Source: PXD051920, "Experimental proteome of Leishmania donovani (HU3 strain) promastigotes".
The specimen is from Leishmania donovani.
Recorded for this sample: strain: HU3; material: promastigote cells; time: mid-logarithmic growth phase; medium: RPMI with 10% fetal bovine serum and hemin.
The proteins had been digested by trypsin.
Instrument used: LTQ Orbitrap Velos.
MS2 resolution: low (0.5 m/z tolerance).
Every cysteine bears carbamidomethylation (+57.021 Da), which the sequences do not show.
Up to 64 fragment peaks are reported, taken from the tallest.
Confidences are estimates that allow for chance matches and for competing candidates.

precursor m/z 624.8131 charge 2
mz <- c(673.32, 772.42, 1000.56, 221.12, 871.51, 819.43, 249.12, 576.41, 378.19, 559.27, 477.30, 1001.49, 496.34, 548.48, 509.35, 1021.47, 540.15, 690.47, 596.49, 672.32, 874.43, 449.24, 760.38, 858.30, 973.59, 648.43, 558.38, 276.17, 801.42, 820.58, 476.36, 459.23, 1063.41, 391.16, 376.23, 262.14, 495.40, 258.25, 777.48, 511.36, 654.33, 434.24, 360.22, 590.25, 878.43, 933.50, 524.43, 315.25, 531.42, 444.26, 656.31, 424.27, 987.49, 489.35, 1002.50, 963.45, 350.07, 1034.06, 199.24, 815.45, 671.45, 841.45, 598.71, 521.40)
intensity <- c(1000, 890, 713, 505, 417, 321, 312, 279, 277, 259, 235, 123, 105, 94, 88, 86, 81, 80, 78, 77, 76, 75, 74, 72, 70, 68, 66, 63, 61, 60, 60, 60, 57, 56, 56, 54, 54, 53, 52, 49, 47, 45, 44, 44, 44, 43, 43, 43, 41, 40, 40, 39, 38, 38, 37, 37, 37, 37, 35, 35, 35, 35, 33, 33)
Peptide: TFEVVNPADEK
How sure: almost certain
Close rivals: n/a
PTMs: none | Formula: C55H85N13O20 | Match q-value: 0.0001 | Organism: Leishmania donovani
Annotated peaks: y2+ (276.17), y3+ (391.16), y5+ (559.27), y6+ (673.32), y7+ (772.42), y8+ (871.51), y9+ (1000.56), b2+ (249.12), b3+ (378.19), b4+ (477.30), b5+ (576.41), b6+ (690.47), b9+ (973.59), y2-H2O+ (258.25), y4-H2O+ (444.26), y6-NH3+ (656.31), b3-H2O+ (360.22), b4-H2O+ (459.23), b5-H2O+ (558.38), b6-H2O+ (672.32), b8-NH3+ (841.45), a2+ (221.12), a4+ (449.24), y9+ isotope (1001.49)